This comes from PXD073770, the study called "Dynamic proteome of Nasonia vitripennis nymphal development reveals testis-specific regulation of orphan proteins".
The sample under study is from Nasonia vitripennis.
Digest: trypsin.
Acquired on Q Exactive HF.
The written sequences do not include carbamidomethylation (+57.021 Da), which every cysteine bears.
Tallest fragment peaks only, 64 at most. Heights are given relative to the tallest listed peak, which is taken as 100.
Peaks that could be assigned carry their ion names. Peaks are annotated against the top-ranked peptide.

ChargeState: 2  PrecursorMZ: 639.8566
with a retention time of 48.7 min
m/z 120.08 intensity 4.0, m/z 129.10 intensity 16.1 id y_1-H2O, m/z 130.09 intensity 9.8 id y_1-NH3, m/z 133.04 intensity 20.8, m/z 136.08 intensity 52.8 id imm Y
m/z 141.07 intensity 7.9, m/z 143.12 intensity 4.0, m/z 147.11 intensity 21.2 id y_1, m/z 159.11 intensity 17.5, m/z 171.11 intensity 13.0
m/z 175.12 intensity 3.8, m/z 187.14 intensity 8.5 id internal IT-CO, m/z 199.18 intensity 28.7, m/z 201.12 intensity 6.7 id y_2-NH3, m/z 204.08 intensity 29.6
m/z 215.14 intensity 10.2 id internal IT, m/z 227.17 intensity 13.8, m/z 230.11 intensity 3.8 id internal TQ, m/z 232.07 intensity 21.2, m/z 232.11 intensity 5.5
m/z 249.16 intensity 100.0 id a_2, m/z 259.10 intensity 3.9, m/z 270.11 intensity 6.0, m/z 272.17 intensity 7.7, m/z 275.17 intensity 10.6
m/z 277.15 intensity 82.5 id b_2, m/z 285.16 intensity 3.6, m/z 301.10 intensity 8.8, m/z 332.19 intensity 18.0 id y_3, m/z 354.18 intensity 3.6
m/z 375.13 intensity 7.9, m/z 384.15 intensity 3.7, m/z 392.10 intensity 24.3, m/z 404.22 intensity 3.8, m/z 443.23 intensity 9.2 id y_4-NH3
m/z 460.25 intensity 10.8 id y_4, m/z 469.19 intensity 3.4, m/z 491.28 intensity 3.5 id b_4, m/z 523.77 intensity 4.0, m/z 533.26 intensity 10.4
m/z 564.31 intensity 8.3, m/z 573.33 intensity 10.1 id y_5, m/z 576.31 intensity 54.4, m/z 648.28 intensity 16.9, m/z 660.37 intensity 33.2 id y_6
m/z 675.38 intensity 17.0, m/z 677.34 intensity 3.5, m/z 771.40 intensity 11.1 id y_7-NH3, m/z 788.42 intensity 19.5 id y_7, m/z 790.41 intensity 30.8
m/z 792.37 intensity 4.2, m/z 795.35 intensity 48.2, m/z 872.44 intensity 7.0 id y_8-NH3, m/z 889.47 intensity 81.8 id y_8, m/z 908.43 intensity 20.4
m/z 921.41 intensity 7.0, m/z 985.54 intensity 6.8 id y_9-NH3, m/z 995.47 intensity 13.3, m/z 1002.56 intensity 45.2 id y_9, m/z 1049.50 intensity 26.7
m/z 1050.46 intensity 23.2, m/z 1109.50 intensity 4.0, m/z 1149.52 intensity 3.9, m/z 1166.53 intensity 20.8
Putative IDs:
1) LYITQSLQNAK | 0.99
Modified residues: none; Chemical formula: C57H95N15O18; Calculated mass: 1277.6980 Da; Precursor error: +0.5 ppm; Matched intensity: 50%; Protein's organism: Nasonia vitripennis; Neutral mass: 1277.699 Da; Order not fixed by the main ion series: L1-Y2, N9-A10
Likely co-fragmented peptide: IGNSLFDEEGAK, charge 2, m/z 640.31; its peaks: b_2 171.11, y_3 275.17, b_3 285.16, y_4 404.22, y_5 533.26, y_6 648.28, y_7 795.35, y_8 908.43, y_9 995.47, y_11 1166.53